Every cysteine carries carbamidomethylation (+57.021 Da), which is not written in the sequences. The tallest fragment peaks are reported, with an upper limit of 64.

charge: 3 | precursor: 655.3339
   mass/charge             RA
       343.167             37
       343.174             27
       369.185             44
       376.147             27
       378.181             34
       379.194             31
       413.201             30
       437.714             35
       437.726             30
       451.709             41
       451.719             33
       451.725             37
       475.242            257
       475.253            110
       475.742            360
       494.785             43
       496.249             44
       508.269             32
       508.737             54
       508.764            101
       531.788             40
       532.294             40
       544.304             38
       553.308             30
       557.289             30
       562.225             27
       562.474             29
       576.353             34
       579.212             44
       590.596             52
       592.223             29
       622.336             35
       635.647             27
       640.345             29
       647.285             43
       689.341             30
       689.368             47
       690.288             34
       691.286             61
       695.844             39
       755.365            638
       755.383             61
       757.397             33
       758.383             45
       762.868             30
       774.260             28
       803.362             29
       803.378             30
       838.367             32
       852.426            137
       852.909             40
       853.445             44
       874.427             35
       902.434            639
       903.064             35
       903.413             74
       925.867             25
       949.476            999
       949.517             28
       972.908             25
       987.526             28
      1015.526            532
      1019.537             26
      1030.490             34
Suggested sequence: RADPLSDFIPYDWQIK
Match probability: 0.99
Modifications: none
Backbone bonds with an ion: 10 of 15
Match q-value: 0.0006
Source protein: dTDP-4-dehydrorhamnose 3,5-epimerase (NEF87_004329, A0ABY6I012)
Position in protein: 132-147
Species: Candidatus Lokiarchaeum
Fragment annotation: 689.368 (y5), 852.426 (y6), 949.476 (y7), 475.242 (y7^2), 531.788 (y8^2), 343.174 (b3), 553.308 (b5), 640.345 (b6), 755.365 (b7), 378.181 (b7^2), 902.434 (b8), 451.719 (b8^2), 1015.526 (b9), 508.269 (b9^2), 695.844 (b12^2), 852.909 (b14^2), 622.336 (b6-18), 369.185 (b7-18^2), 987.526 (a9), 413.201 (int DPLS), 690.288 (int PYDWQ), 803.378 (int PYDWQI), 532.294 (y8^2 M+1)

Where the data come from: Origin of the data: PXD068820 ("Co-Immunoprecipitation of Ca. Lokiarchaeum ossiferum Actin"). Biological source: Candidatus Lokiarchaeum ossiferum. Cleavage enzyme: trypsin. The instrument was timsTOF HT.